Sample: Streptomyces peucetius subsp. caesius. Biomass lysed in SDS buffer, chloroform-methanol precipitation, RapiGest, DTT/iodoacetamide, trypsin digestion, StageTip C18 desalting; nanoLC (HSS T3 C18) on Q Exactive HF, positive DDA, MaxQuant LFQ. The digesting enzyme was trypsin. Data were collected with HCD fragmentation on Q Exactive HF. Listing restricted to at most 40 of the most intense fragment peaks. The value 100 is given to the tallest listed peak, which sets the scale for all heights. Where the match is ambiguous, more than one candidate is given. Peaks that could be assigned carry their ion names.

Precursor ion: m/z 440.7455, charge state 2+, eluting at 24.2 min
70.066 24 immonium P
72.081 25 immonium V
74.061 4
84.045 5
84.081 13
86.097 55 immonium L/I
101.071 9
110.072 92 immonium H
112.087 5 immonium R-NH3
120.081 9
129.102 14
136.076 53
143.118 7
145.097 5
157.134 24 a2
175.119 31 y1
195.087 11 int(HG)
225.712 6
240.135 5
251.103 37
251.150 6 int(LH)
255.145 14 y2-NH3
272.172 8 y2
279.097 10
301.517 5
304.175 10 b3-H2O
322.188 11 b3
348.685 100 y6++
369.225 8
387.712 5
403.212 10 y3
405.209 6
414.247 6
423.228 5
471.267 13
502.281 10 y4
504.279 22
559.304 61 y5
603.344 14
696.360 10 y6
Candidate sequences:
#1 ALHGVMPR (confidence 99%)
Modifications: none | Chemical formula: C38H65N13O9S | Error: +1.8 ppm | Share of listed intensity explained: 66% | Cleavages seen: 6 of 7 | Taxon: Streptomyces peucetius | Precursor neutral mass: 879.476 Da | Order not shown by the fragments: A1-L2